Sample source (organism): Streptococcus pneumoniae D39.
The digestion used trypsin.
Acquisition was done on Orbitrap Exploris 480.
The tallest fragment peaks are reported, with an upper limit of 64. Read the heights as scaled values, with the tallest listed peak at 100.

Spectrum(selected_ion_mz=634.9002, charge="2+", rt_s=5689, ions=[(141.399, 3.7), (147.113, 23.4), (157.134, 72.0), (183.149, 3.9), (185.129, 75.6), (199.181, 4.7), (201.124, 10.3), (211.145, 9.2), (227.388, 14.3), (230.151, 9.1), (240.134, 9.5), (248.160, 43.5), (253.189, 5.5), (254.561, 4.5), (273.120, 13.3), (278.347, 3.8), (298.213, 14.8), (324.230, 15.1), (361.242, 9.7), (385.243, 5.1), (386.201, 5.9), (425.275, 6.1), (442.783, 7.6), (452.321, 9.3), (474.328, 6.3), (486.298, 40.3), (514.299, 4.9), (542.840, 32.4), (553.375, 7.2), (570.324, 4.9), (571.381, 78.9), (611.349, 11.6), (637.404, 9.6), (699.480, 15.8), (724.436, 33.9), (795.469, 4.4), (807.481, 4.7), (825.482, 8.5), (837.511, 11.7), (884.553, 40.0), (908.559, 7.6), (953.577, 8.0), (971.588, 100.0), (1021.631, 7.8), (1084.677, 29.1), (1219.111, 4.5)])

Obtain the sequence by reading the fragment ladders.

With m/z 634.9002 and charge 2+, the precursor has a neutral mass of 1267.786 Da.

y ions: C-terminus first, starting mass water plus a proton (19.018):
y1 147.113: +128.095 = K
y2 248.160: +101.047 = T
y3 361.242: +113.082 = L/I
y4 474.328: +113.086 = L/I
y5 571.381: +97.053 = P
y6 699.480: +128.099 = K
y8 884.553: +185.073 = possibly A + N, or G + Q
y9 971.588: +87.035 = S
y10 1084.677: +113.089 = L/I
What is left from the last y ion to MH+: 184.12 = possibly A + L/I

Reading from the N-terminal end, the b series starts at a proton (1.007):
b2 185.129: +184.122 = possibly A + L/I
b3 298.213: +113.084 = L/I
b4 385.243: +87.030 = S
b6 570.324: +185.081 = possibly A + N, or G + Q
b8 795.469: +225.145 = possibly K + P
b9 908.559: +113.090 = L/I
b10 1021.631: +113.072 = L/I
The gap from the last b ion to the whole peptide (MH+, less water) is 229.15, which corresponds to possibly K + T

Partial sequence: <gap 184.122>LS<gap 185.081>KPLLTK. Leu and Ile weigh the same, so both are written L.

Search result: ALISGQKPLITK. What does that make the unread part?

184.122 Da is AL, whose residues add up to 184.121.
185.081 Da is GQ, whose residues add up to 185.080.
The peptide's calculated mass is 1267.786 Da.

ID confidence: near certain
Marked peaks: y1 at 147.113, a2 at 157.134, int. PL-CO at 183.149, b2 at 185.129, int. IS at 201.124, int. PL at 211.145, y2-H2O at 230.151, y2 at 248.160, int. SGQ at 273.120, b3 at 298.213, int. PLI at 324.230, y3 at 361.242, b4 at 385.243, int. ISGQ at 386.201, int. PLIT at 425.275, y8++ at 442.783, int. KPLI at 452.321, y4 at 474.328, y9++ at 486.298, y10++ at 542.840, y5-H2O at 553.375, b6 at 570.324, y5 at 571.381, y6 at 699.480, b8 at 795.469, y8 at 884.553, b9 at 908.559, y9-H2O at 953.577, y9 at 971.588, b10 at 1021.631, y10 at 1084.677